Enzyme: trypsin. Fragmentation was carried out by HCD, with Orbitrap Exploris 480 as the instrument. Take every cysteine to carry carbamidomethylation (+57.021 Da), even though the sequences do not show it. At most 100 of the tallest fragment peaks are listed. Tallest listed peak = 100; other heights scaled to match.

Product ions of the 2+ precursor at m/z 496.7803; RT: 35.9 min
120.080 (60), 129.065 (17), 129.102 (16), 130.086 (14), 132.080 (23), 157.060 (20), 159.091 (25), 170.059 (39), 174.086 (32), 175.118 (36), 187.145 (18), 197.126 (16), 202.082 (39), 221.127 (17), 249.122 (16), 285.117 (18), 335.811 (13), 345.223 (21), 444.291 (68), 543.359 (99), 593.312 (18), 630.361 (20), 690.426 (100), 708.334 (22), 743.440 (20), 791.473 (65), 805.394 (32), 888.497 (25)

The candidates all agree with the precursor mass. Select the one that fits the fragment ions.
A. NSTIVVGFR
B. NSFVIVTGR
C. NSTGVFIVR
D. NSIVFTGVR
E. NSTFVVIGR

The answer is E, NSTFVVIGR. How many b and y ions match? 4 for A, 3 for B, 4 for C, 3 for D and 7 for E.

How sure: near certain, 99%
What each peak is: 175.118 [y1], 345.223 [y3], 444.291 [y4], 543.359 [y5], 690.426 [y6], 791.473 [y7], 202.082 [b2], 285.117 [b3-18], 174.086 [a2], 221.127 [internal TF-28], 249.122 [internal TF], 120.080 [immonium F]